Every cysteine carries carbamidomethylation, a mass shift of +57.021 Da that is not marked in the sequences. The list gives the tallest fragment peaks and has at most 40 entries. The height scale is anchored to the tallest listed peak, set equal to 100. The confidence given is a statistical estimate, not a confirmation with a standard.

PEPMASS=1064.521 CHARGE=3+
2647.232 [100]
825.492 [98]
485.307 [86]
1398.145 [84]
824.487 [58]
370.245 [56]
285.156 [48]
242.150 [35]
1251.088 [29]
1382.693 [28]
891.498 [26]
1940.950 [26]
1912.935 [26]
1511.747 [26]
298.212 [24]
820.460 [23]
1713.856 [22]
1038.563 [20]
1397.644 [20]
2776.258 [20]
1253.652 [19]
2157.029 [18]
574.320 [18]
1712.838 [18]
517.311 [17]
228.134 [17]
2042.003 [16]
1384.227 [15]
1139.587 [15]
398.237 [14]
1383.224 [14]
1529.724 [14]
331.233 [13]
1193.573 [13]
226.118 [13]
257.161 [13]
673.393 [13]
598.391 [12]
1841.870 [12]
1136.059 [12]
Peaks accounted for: y3 = 331.23; y5 = 574.32; y6 = 673.39; y7 = 820.46; y8 = 891.50; y9 = 1038.56; y11 = 1253.65; y12 = 1382.69; y15 = 1712.84; y17 = 1912.94; y18 = 2042.00; y19 = 2157.03; y23 = 2647.23; y24++ = 1397.64; b3 = 228.13; b4 = 285.16; b5 = 398.24; y24-H2O = 2776.26; b23-H2O++ = 1251.09; a4 = 257.16; a5 = 370.25; y15 isotope = 1713.86
Top candidate: GIGGIFFDDLDETVSDKENTFAFVQDALK (almost certain)
Modifications: none
Chemical formula: C144H215N33O49
Calculated mass: 3190.5346 Da
Intensity explained: 50%
From protein: coproporphyrinogen oxidase (SMACR_02306, A0A8S8ZYG4)
Residues: 287-315
Precursor neutral mass: 3190.541 Da
Order taken from the database: G1-G3, F7-L10, T13-V14, S15-K17, N19-T20, Q25-D26, A27-K29
Looks chimeric with: ALLQPTTSLDDLHSVDFVIEAVPEIPQLK, 3+, precursor 1063.57. Ions: b3 = 298.21; y4 = 485.31; y5 = 598.39; y7 = 824.49

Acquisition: Sampled organism(s): Sordaria macrospora. Recorded for this sample: strain: R19027 (wild type); genotype: wild type; genome: PRJNA391581; material: mycelium; time: 7 days; medium: BMM liquid medium; method: trypsin digestion, pH 8. The protease used was trypsin.